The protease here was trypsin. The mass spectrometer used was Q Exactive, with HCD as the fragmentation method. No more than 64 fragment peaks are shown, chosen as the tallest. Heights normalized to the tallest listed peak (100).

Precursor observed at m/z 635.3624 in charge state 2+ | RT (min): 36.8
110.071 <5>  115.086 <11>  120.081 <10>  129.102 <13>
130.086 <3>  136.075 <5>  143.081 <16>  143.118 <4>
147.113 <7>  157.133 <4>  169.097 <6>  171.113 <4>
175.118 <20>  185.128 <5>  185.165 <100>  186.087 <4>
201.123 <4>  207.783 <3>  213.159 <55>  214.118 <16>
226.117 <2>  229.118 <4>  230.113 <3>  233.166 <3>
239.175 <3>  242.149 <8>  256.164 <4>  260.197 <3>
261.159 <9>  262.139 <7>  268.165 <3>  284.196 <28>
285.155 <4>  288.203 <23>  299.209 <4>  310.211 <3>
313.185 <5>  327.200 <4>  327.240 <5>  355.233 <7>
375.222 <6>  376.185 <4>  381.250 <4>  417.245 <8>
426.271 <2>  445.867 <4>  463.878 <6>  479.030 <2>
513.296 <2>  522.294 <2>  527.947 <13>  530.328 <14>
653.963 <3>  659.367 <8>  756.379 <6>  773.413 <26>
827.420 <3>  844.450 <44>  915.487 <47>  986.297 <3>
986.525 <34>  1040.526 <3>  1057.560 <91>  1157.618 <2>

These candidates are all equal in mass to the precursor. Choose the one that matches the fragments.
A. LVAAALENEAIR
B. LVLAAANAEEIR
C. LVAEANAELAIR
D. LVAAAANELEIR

Answer: D
Tally of matched b and y ions: 10 for A, 5 for B, 6 for C and 14 for D.

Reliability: 99%
Labelled peaks:
| m/z | ion |
|---|---|
| 115.086 | internal AA-CO |
| 143.081 | internal AA |
| 143.118 | internal VA-CO |
| 171.113 | internal VA |
| 175.118 | y1 |
| 185.165 | a2 |
| 186.087 | internal AN |
| 213.159 | b2 |
| 214.118 | internal AAA |
| 242.149 | internal VAA |
| 284.196 | b3 |
| 285.155 | internal AAAA |
| 288.203 | y2 |
| 313.185 | internal VAAA |
| 327.240 | a4 |
| 355.233 | b4 |
| 417.245 | y3 |
| 426.271 | b5 |
| 530.328 | y4 |
| 659.367 | y5 |
| 773.413 | y6 |
| 827.420 | y7-NH3 |
| 844.450 | y7 |
| 915.487 | y8 |
| 986.525 | y9 |
| 1040.526 | y10-NH3 |
| 1057.560 | y10 |